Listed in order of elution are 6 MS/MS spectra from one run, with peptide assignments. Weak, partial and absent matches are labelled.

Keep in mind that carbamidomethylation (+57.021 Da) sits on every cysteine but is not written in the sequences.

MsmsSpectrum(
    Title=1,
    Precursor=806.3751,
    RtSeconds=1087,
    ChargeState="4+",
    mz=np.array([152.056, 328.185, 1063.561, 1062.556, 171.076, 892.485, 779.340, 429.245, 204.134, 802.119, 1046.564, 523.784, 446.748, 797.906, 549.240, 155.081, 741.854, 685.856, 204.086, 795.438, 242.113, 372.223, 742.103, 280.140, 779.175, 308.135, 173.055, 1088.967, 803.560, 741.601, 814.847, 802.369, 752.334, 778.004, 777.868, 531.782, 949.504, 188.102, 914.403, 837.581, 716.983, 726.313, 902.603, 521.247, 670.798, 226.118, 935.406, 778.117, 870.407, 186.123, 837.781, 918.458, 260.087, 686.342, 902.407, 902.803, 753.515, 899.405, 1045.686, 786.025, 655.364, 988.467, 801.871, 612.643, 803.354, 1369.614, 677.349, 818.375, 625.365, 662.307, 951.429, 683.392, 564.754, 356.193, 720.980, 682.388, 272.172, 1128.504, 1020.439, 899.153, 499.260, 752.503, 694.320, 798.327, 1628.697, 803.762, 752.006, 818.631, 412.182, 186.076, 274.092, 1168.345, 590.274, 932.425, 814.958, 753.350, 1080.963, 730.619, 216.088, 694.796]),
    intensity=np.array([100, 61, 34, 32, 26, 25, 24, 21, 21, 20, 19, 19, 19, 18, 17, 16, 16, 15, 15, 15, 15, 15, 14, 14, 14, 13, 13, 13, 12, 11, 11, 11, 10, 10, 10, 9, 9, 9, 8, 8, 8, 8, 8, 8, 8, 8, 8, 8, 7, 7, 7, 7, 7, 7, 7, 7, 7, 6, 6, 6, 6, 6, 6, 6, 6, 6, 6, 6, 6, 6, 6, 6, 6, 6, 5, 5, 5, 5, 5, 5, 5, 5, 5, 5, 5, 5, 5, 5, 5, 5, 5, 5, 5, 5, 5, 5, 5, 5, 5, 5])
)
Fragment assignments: 204.134 [y2] | 372.223 [y4] | 429.245 [y5] | 625.365 [y7] | 682.388 [y8] | 795.438 [y9] | 892.485 [y10] | 446.748 [y10^2+] | 949.504 [y11] | 1046.564 [y12] | 523.784 [y12^2+] | 677.349 [y15^2+] | 797.906 [y18^2+] | 918.458 [y21^2+] | 612.643 [y21^3+] | 988.467 [y33^3+] | 741.601 [y33^4+] | 173.055 [b2] | 260.087 [b3] | 308.135 [b7^2+] | 1628.697 [b18] | 814.847 [b18^2+] | 935.406 [b21^2+] | 1020.439 [b23^2+] | 1088.967 [b24^2+] | 726.313 [b24^3+] | 186.123 [y2-18] | 801.871 [precursor-18^4+] | 802.119 [precursor-17^4+] | 226.118 [internal-GPA] | 242.113 [internal-P[+15.9949]GA] | 356.193 [internal-P[+15.9949]GGK] | 412.182 [internal-P[+15.9949]GAP[+15.9949]G] | 549.240 [internal-P[+15.9949]GAP[+15.9949]GH] | 741.854 [y33^4+ isotope] | 742.103 [y33^4+ 2nd isotope] | 802.369 [precursor-17^4+ isotope]
Peptide candidates:
* DGSP[+15.9949]GGKGDRGENGSP[+15.9949]GAP[+15.9949]GAP[+15.9949]GHPGPP[+15.9949]GPVGPAGK 0.30
Measured neutral mass: 3221.471 Da

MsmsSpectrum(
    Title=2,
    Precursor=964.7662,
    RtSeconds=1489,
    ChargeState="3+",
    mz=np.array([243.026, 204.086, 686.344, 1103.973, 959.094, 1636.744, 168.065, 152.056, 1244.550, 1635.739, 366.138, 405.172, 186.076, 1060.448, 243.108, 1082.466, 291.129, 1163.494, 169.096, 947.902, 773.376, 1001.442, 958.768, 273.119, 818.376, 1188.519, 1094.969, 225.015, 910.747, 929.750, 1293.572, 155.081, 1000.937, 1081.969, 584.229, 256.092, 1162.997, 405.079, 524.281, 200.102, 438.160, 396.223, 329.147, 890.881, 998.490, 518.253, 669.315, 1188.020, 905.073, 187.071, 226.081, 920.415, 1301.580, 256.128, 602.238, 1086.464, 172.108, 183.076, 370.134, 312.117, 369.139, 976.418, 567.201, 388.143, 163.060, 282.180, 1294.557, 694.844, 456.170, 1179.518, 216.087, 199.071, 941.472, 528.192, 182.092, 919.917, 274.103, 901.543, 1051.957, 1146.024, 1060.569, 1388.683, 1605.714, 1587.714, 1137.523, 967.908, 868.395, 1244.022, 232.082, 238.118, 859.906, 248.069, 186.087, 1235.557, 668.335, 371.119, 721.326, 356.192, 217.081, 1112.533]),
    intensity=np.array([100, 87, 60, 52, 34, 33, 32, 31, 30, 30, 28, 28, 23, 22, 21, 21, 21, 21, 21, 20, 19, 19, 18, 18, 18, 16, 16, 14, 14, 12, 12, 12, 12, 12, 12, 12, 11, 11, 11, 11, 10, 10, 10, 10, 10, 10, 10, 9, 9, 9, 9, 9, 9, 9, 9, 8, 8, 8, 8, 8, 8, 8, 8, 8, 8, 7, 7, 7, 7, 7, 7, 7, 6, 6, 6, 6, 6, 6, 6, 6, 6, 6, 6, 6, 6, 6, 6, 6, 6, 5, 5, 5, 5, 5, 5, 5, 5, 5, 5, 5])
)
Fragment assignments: 291.129 [y3] | 405.172 [y4] | 518.253 [y5] | 686.344 [y7] | 773.376 [y8] | 941.472 [y10] | 998.490 [y11] | 1112.533 [y12] | 859.906 [y18^2+] | 1146.024 [y24^2+] | 200.102 [b2] | 329.147 [b3] | 602.238 [b6] | 890.881 [b18^2+] | 947.902 [b19^2+] | 976.418 [b20^2+] | 1060.448 [b22^2+] | 1103.973 [b23^2+] | 1188.020 [b25^2+] | 1244.550 [b26^2+] | 1301.580 [b27^2+] | 273.119 [y3-18] | 274.103 [y3-17] | 388.143 [y4-17] | 668.335 [y7-18] | 669.315 [y7-17] | 1137.523 [y24-17^2+] | 182.092 [b2-18] | 183.076 [b2-17] | 312.117 [b3-17] | 369.139 [b4-17] | 456.170 [b5-17] | 584.229 [b6-18] | 967.908 [b20-17^2+] | 1094.969 [b23-18^2+] | 1179.518 [b25-17^2+] | 1235.557 [b26-18^2+] | 172.108 [a2] | 958.768 [precursor-18^3+] | 959.094 [precursor-17^3+] | 238.118 [internal-PAS-18] | 256.128 [internal-PAS] | 282.180 [internal-PAL] | 356.192 [internal-LNQ] | 396.223 [internal-PALN] | 524.281 [internal-PALNQ] | 1188.519 [b25^2+ isotope]
Peptide candidates:
* QAEGSEPTSGTEGPEHSVNGPASPALNQGS 0.90
PTMs: none; Measured neutral mass: 2891.277 Da; Residues the ladder does not order: Q1-A2, G4-E6, P7-E12, G13-V18, P21-A22, P24-A25, Q28-S30

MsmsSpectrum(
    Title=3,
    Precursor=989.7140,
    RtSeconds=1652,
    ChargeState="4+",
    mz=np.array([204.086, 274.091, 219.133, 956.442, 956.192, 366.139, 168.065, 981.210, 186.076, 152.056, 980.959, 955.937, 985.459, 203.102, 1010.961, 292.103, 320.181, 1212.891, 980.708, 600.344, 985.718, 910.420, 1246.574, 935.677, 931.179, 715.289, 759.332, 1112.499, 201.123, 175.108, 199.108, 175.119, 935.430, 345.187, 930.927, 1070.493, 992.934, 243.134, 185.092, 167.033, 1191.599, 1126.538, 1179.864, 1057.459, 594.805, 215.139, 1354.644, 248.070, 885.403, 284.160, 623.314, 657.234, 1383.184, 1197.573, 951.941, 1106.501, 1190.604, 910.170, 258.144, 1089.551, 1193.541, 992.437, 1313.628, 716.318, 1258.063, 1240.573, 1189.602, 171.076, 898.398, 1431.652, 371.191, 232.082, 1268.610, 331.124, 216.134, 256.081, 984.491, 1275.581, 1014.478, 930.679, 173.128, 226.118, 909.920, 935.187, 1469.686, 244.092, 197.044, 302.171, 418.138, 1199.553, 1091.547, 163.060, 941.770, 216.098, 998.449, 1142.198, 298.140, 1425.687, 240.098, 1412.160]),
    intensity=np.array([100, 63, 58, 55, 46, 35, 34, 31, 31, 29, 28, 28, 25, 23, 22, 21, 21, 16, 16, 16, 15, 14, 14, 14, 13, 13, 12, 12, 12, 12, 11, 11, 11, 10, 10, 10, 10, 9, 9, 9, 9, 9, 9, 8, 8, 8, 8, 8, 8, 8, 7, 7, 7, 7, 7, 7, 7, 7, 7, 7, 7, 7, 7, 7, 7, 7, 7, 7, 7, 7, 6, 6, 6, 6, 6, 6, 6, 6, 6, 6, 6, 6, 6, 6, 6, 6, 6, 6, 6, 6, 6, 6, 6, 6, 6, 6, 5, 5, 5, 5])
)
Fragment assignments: 219.133 [y2] | 320.181 [y3] | 243.134 [b2] | 371.191 [b3] | 759.332 [b6] | 992.437 [b16^2+] | 1106.501 [b18^2+] | 1412.160 [b24^2+] | 941.770 [b24^3+] | 1179.864 [b31^3+] | 1212.891 [b32^3+] | 1246.574 [b33^3+] | 201.123 [y2-18] | 302.171 [y3-18] | 1313.628 [y13-18] | 215.139 [a2] | 985.459 [precursor-17^4+] | 985.718 [precursor-17^4+ isotope] | 992.934 [b16^2+ isotope]
Peptide candidates:
* LEQCEVPEREEQEQQAEVSKPTPTPEGTSQDVTTV 0.90
PTMs: only the fixed ones; Measured neutral mass: 3954.827 Da; Residues the ladder does not order: L1-E2, C4-V6, P7-A16, E17-V18, S19-T24, P25-D31, T34-V35

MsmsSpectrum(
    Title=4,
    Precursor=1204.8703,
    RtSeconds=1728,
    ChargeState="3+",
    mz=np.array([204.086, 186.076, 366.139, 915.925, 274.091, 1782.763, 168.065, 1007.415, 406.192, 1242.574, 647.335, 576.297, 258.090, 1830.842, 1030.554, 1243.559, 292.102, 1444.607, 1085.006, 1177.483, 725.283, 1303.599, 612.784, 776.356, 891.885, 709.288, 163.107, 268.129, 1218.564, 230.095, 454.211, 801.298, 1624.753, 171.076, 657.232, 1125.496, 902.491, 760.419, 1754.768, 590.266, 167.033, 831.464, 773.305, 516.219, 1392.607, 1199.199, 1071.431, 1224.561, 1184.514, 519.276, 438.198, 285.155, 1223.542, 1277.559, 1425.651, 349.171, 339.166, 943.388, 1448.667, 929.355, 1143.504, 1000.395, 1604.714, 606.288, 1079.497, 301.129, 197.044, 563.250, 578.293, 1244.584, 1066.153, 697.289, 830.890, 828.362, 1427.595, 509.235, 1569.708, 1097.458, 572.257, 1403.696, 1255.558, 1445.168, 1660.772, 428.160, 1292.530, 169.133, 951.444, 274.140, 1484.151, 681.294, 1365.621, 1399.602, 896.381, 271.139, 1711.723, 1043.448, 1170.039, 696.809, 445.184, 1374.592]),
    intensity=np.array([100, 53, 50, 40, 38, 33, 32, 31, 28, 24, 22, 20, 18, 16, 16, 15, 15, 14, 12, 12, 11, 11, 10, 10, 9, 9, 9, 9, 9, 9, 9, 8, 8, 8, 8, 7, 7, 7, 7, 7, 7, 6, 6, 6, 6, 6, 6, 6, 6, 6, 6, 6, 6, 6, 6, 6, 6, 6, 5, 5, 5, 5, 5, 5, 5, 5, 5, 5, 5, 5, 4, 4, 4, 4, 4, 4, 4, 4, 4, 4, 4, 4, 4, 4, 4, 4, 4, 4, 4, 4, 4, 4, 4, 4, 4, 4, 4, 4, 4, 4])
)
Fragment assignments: -
Peptide candidates: unidentified
Measured neutral mass: 3611.589 Da

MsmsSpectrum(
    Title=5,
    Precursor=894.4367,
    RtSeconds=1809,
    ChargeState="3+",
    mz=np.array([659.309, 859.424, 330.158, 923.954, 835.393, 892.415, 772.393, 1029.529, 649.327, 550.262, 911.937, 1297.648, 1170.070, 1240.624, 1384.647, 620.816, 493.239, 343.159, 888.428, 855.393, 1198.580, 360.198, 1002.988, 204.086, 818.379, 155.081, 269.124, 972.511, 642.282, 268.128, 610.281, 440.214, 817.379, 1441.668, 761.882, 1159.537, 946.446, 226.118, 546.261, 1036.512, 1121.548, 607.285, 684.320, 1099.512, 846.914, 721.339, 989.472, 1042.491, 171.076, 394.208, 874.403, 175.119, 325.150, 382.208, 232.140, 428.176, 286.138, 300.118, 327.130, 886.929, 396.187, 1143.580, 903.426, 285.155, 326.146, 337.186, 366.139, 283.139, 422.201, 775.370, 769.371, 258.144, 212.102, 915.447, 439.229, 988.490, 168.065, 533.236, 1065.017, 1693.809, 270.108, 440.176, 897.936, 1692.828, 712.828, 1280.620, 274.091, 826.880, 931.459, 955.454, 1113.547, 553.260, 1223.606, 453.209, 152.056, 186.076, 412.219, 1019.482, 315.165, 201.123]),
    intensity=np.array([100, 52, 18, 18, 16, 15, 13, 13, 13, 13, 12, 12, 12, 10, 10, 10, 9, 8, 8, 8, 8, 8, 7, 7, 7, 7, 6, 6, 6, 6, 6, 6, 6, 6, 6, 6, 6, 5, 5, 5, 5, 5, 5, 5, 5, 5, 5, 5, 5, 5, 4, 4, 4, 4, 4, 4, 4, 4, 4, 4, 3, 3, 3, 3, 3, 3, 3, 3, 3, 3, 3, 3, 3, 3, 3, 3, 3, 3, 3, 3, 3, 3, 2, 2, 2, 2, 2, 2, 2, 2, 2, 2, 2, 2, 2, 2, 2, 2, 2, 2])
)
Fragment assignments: 175.119 [y1] | 232.140 [y2] | 360.198 [y3] | 546.261 [y5] | 659.309 [y6] | 330.158 [y6^2+] | 772.393 [y7] | 859.424 [y8] | 972.511 [y9] | 1029.529 [y10] | 1143.580 [y11] | 1240.624 [y12] | 620.816 [y12^2+] | 1297.648 [y13] | 649.327 [y13^2+] | 761.882 [y15^2+] | 1692.828 [y17] | 846.914 [y17^2+] | 923.954 [y19^2+] | 1036.512 [y21^2+] | 1065.017 [y22^2+] | 1121.548 [y23^2+] | 1170.070 [y24^2+] | 1198.580 [y25^2+] | 286.138 [b3] | 343.159 [b4] | 440.214 [b5] | 553.260 [b6] | 610.281 [b7] | 835.393 [b9] | 892.415 [b10] | 989.472 [b11] | 1159.537 [b13] | 1384.647 [b15] | 1441.668 [b16] | 642.282 [y6-17] | 1223.606 [y12-17] | 1280.620 [y13-17] | 886.929 [y18-17^2+] | 915.447 [y19-17^2+] | 268.128 [b3-18] | 325.150 [b4-18] | 422.201 [b5-18] | 817.379 [b9-18] | 874.403 [b10-18] | 258.144 [a3] | 315.165 [a4] | 412.219 [a5] | 888.428 [precursor-18^3+] | 155.081 [internal-GP] | 171.076 [internal-P[+15.9949]G] | 201.123 [internal-LS] | 212.102 [internal-PN] | 226.118 [internal-PQ] | 269.124 [internal-GPN] | 283.139 [internal-GPQ] | 285.155 [internal-NGL] | 300.118 [internal-P[+15.9949]GE] | 326.146 [internal-GPNG] | 382.208 [internal-PNGL] | 396.187 [internal-P[+15.9949]GPQ] | 428.176 [internal-P[+15.9949]GEQ] | 453.209 [internal-P[+15.9949]GPQG] | 493.239 [internal-PP[+15.9949]GPQ] | 550.262 [internal-PP[+15.9949]GPQG]
Peptide candidates:
* GDIGPP[+15.9949]GPQGPP[+15.9949]GPQGPNGLSIP[+15.9949]GEQGR 0.75
Measured neutral mass: 2680.288 Da

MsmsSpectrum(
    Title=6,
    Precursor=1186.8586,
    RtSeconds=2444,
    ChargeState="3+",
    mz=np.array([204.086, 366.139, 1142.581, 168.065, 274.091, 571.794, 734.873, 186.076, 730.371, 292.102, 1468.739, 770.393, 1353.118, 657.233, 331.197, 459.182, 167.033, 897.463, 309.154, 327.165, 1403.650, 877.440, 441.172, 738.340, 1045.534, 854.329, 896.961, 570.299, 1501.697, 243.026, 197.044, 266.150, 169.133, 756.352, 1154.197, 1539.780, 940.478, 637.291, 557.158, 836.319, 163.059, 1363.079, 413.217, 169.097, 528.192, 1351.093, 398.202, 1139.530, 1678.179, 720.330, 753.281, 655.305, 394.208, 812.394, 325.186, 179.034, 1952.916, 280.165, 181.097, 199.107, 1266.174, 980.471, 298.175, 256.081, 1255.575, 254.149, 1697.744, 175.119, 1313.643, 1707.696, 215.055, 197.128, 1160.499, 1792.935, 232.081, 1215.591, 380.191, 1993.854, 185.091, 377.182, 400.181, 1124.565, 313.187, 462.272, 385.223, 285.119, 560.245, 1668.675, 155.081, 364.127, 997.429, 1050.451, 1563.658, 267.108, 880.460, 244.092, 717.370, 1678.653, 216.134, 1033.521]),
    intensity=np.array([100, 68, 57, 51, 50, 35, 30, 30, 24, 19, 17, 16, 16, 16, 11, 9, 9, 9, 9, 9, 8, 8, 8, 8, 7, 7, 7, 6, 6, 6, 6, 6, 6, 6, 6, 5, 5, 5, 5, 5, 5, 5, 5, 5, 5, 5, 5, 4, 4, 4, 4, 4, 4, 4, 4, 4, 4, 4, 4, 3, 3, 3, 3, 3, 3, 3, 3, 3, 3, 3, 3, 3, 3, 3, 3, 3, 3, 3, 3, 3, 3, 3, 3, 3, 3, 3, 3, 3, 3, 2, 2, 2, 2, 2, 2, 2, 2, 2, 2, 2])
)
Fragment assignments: 331.197 [y3] | 730.371 [y7] | 877.440 [y8] | 1045.534 [y10] | 1142.581 [y11] | 571.794 [y11^2+] | 1468.739 [y14] | 734.873 [y14^2+] | 1539.780 [y15] | 770.393 [y15^2+] | 1792.935 [y18] | 896.961 [y18^2+] | 980.471 [y19^2+] | 1353.118 [y25^2+] | 1403.650 [y26^2+] | 1501.697 [y28^2+] | 557.158 [b5] | 753.281 [b7] | 854.329 [b8] | 1050.451 [b10] | 216.134 [y2-18] | 313.187 [y3-18] | 1124.565 [y11-18] | 244.092 [b3-98] | 459.182 [b5-98] | 655.305 [b7-98] | 756.352 [b8-98] | 836.319 [b8-18] | 1668.675 [b15-98] | 1154.197 [precursor-98^3+] | 254.149 [internal-PGV] | 266.150 [internal-PPA] | 280.165 [internal-PVT-18] | 298.175 [internal-PVT] | 309.154 [internal-PTQ-18] | 325.186 [internal-QPV] | 327.165 [internal-PTQ] | 364.127 [internal-PVS[+79.9663]] | 394.208 [internal-QPPA] | 398.202 [internal-APTQ] | 400.181 [internal-SSQP] | 413.217 [internal-PPAF] | 560.245 [internal-PVS[+79.9663]PV] | 897.463 [y18^2+ isotope]
Peptide candidates:
* S[+79.9663]SSSQPVTPVS[+79.9663]PVWS[+79.9663]PGVAPTQPPAFPTSNPSK 0.40
* SSSS[+79.9663]QPVTPVS[+79.9663]PVWS[+79.9663]PGVAPTQPPAFPTSNPSK 0.20
* SSS[+79.9663]SQPVTPVS[+79.9663]PVWS[+79.9663]PGVAPTQPPAFPTSNPSK 0.15
* SS[+79.9663]SSQPVTPVS[+79.9663]PVWS[+79.9663]PGVAPTQPPAFPTSNPSK 0.15
The peaks do not settle the modification site.
Measured neutral mass: 3557.554 Da

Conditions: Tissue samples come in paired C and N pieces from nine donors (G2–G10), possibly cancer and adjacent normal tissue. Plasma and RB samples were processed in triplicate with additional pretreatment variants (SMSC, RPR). The protein sample was treated with trypsin for digestion. Fragmentation = HCD.